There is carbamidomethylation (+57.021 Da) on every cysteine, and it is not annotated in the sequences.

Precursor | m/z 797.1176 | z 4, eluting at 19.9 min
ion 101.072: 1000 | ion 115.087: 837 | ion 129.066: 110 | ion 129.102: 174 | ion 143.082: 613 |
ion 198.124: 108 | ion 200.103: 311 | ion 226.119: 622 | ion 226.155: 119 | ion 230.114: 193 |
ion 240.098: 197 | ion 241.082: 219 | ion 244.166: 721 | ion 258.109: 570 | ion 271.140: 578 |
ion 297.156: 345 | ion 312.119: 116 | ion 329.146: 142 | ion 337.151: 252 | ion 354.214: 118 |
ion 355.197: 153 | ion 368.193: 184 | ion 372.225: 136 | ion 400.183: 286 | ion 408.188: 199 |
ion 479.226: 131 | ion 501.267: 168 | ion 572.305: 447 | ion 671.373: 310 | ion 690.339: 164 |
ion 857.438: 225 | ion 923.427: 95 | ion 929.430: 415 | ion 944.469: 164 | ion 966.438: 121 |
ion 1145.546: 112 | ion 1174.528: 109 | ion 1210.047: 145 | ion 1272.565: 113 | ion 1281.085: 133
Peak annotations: Q immonium 101.072; a2+ 115.087; y1-H2O+ 129.102; b2+ 143.082; internal-PQ-CO 198.124; internal-AQ 200.103; internal-PQ 226.119; y2-H2O+ 226.155; internal-AAS 230.114; internal-QE-H2O 240.098; y2+ 244.166; internal-QE 258.109; b3+ 271.140; internal-PQA 297.156; internal-AQE 329.146; y3-H2O+ 354.214; y3-NH3+ 355.197; internal-PQAA 368.193; y3+ 372.225; b4+ 400.183; b5-H2O+ 479.226; y4+ 501.267; y5+ 572.305; y6+ 671.373; y8+ 857.438; y17++ 923.427; y27+++ 929.430; y9+ 944.469; y11+ 1145.546; y22++ 1174.528; y23++ 1210.047; y25-NH3++ 1272.565; y25++ 1281.085
Top hit: AAQEPQAAASGDDKKEQEGESNSGEVAEQPK - 0.99
Chemical formula: C128H205N39O56; Calculated mass: 3184.4392 Da; Share of listed intensity explained: 89%; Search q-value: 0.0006; Measured neutral mass: 3184.441 Da

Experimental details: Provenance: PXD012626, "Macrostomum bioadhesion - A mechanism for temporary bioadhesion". Sample species: Macrostomum lignano. Sample details: strain: DV1. Proteolytic enzyme: trypsin. Mass spectrometer: Q Exactive. Fragmentation method: HCD.